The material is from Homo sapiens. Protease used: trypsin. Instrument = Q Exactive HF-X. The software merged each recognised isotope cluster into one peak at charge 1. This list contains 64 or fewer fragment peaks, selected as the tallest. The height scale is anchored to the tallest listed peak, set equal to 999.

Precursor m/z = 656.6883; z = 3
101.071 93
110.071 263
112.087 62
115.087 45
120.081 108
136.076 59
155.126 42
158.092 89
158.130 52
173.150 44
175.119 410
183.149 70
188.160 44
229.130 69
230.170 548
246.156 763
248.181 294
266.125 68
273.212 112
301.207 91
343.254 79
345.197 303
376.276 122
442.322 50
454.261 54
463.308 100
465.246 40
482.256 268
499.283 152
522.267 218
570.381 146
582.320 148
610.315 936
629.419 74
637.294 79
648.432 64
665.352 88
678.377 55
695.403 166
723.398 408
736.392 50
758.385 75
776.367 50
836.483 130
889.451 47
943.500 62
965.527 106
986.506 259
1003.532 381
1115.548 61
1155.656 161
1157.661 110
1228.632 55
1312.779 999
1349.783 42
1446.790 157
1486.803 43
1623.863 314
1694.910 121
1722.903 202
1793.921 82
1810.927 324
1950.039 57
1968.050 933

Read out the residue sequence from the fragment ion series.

From precursor m/z 656.6883 and charge 3+, the neutral mass comes to 1967.043 Da.

Stepping through the y ions from the C-terminus, beginning from water plus a proton (19.018):
y1 175.119: +156.101 = R
y2 246.156: +71.037 = A
y4 522.267: +276.111 = tentatively E + F, order unknown
y5 637.294: +115.027 = D
y(n) 1003.532: +366.238 = residues left unassigned
y(n) 1486.803: +483.271 = residues left unassigned
y(n) 1623.863: +137.060 = H
Gap from the last y ion to MH+: 344.19 = D with the terminal +229.16

b-ion ladder, read starting at the N-terminus, from a single proton (1.007):
b1 345.197: +344.190 = D with the terminal +229.16
b2 482.256: +137.059 = H
b3 610.315: +128.059 = Q
b4 723.398: +113.083 = L/I
b5 836.483: +113.085 = L/I
b6 965.527: +129.044 = E
b(n) 1446.790: +481.263 = residues left unassigned
b(n) 1722.903: +276.113 = tentatively E + F, order unknown
MH+ - H2O - last b ion: 227.14 = tentatively A + R, or L/I + N, or Q + V, order unknown

Reading, N- to C-terminus: [TMT6plex]-DHQLLE[366.238 Da]D[276.113 Da]AR (unresolved stretches are given as masses). Each L may be isoleucine.

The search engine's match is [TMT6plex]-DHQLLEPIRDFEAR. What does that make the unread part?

366.238 Da is PIR, whose residues add up to 366.238.
276.113 Da is FE, whose residues add up to 276.111.
Its calculated mass is 1967.043 Da, and the precursor gives 1967.043.

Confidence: firm
Assignments:
101.07,Q immonium
110.07,H immonium
112.09,R-NH3 immonium
120.08,F immonium
158.09,y1-NH3
175.12,y1
229.13,y2-NH3
230.17,intact tag
246.16,y2
266.13,HQ internal
345.20,b1
454.26,a2
482.26,b2
522.27,y4
582.32,a3
610.32,b3
637.29,y5
695.40,a4
723.40,b4
758.39,PIRDFE internal
776.37,y6-NH3
836.48,b5
889.45,y7-NH3
965.53,b6
986.51,y8-NH3
1003.53,y8
1115.55,y9-NH3
1157.66,b8-H2O
1228.63,y10-NH3
1446.79,b10
1486.80,y12
1623.86,y13
1694.91,a12
1722.90,b12
1968.05,precursor